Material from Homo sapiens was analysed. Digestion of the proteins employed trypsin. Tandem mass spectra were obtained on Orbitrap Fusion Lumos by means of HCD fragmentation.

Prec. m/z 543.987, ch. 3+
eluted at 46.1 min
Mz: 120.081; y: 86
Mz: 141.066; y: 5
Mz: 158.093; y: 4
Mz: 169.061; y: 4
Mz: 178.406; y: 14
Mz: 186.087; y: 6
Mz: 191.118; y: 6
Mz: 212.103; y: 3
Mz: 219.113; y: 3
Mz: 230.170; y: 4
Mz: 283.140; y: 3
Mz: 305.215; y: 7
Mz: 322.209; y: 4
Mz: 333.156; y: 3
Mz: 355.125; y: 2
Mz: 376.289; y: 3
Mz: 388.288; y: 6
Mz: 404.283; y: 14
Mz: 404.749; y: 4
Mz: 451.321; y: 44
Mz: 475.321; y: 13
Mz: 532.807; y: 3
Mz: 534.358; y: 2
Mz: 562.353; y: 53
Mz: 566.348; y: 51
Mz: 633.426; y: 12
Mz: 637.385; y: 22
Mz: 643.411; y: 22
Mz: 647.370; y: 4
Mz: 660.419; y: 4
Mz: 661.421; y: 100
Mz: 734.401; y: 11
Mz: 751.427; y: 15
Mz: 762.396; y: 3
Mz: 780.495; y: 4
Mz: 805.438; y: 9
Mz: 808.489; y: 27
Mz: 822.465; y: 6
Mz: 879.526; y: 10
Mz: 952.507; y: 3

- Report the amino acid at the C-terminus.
  K = lysine.

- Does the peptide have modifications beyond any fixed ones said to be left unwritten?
  Modified: yes (a TMTpro tag on the N-terminus and a TMTpro tag on K10).

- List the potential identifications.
  (tmtpro)-VASVFANADK(tmtpro)
Certainty: firm
Other contenders: -

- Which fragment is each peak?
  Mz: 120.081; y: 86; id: F immonium
Mz: 141.066; y: 5; id: unassigned
Mz: 158.093; y: 4; id: internal-AN-CO
Mz: 169.061; y: 4; id: unassigned
Mz: 178.406; y: 14; id: unassigned
Mz: 186.087; y: 6; id: internal-AN
Mz: 191.118; y: 6; id: internal-FA-CO
Mz: 212.103; y: 3; id: unassigned
Mz: 219.113; y: 3; id: internal-FA
Mz: 230.170; y: 4; id: unassigned
Mz: 283.140; y: 3; id: unassigned
Mz: 305.215; y: 7; id: intact tag
Mz: 322.209; y: 4; id: unassigned
Mz: 333.156; y: 3; id: internal-FAN
Mz: 355.125; y: 2; id: unassigned
Mz: 376.289; y: 3; id: a1
Mz: 388.288; y: 6; id: unassigned
Mz: 404.283; y: 14; id: b1
Mz: 404.749; y: 4; id: unassigned
Mz: 451.321; y: 44; id: y1
Mz: 475.321; y: 13; id: b2
Mz: 532.807; y: 3; id: unassigned
Mz: 534.358; y: 2; id: a3
Mz: 562.353; y: 53; id: b3
Mz: 566.348; y: 51; id: y2
Mz: 633.426; y: 12; id: a4
Mz: 637.385; y: 22; id: y3
Mz: 643.411; y: 22; id: b4-H2O
Mz: 647.370; y: 4; id: unassigned
Mz: 660.419; y: 4; id: unassigned
Mz: 661.421; y: 100; id: b4
Mz: 734.401; y: 11; id: y4-NH3
Mz: 751.427; y: 15; id: y4
Mz: 762.396; y: 3; id: unassigned
Mz: 780.495; y: 4; id: a5
Mz: 805.438; y: 9; id: y5-NH3
Mz: 808.489; y: 27; id: b5
Mz: 822.465; y: 6; id: y5
Mz: 879.526; y: 10; id: b6
Mz: 952.507; y: 3; id: y6-NH3

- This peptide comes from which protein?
  Protein polybromo-1 (PBRM1, Q86U86), residues 1097 to 1106.